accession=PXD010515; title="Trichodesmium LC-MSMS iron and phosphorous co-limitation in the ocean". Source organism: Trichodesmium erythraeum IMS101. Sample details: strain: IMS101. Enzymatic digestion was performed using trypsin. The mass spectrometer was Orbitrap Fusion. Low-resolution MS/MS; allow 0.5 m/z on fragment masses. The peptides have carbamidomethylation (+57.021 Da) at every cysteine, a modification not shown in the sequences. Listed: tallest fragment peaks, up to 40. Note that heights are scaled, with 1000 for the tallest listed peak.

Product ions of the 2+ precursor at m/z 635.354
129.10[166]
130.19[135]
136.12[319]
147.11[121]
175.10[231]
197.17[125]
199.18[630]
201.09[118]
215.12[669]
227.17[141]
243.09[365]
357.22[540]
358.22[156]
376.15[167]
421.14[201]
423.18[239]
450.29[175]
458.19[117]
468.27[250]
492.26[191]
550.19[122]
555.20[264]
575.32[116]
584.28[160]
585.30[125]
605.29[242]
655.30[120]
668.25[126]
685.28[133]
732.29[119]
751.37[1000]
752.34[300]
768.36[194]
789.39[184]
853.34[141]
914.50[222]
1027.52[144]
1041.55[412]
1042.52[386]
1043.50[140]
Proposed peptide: EIIYPWHALK
Est. probability: 0.99
Other possibilities: -
Matched intensity: 41%
Backbone bonds with an ion: 5 of 9
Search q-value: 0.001
Protein: DUF4384 domain-containing protein (Tery_1104, Q116V5)
Location: 104-113
Residues the ladder does not order: E1-I2, P5-W6, H7-L9
Peak assignments: 129.10 y1-H2O; 136.12 imm(Y); 147.11 y1; 215.12 a2; 243.09 b2; 376.15 y6 2+; 450.29 y4-H2O; 458.19 y7 2+; 468.27 y4; 751.37 y6; 752.34 y6 isotope; 914.50 y7; 1027.52 y8